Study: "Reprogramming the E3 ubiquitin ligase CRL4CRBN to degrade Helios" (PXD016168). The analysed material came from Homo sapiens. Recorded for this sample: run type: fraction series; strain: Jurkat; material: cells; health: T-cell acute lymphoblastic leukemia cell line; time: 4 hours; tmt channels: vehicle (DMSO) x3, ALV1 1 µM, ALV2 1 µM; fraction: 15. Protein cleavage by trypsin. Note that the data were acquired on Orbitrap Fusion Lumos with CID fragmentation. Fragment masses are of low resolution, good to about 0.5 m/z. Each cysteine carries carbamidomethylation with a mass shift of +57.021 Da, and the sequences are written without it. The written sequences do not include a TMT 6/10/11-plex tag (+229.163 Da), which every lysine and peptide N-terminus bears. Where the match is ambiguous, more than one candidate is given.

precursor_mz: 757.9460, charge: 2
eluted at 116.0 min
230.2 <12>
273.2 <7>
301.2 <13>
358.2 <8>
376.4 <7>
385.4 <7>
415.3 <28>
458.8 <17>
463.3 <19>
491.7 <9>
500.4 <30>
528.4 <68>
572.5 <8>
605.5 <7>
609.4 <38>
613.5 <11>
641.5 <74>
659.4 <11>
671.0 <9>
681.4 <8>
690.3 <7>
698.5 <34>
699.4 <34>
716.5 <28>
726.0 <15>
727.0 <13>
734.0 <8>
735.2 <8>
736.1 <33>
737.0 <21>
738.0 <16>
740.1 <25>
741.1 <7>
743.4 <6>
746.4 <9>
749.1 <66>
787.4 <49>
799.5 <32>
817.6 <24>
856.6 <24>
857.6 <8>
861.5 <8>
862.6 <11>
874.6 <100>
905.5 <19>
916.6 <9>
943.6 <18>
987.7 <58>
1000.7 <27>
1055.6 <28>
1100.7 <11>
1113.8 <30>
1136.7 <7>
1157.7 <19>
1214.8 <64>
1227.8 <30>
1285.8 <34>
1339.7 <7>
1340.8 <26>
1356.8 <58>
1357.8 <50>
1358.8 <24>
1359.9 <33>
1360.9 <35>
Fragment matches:
mz,ion
572.5,y5
659.4,y6
716.5,y7
817.6,y8
874.6,y9
987.7,y10
1100.7,y11
1157.7,y12
1214.8,y13
301.2,b1
358.2,b2
415.3,b3
528.4,b4
641.5,b5
698.5,b6
799.5,b7
856.6,b8
943.6,b9
1000.7,b10
1113.8,b11
1227.8,b12
1340.8,b13
385.4,y3-NH3
273.2,a1
500.4,a4
613.5,a5
749.1,parent-H2O++
Match: AGGLLGTGSGLNLR (99%)
Mods: only the fixed ones
Formula: C62[13C]4H116N19[15N]O20
Theoretical neutral mass: 1513.8779 Da
Mass error: -0.3 ppm
Intensity explained: 55%
Bond coverage: 13 of 13
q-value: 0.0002
Protein match: Decreased expression in renal and prostate cancer protein (DERPC, P0CG12)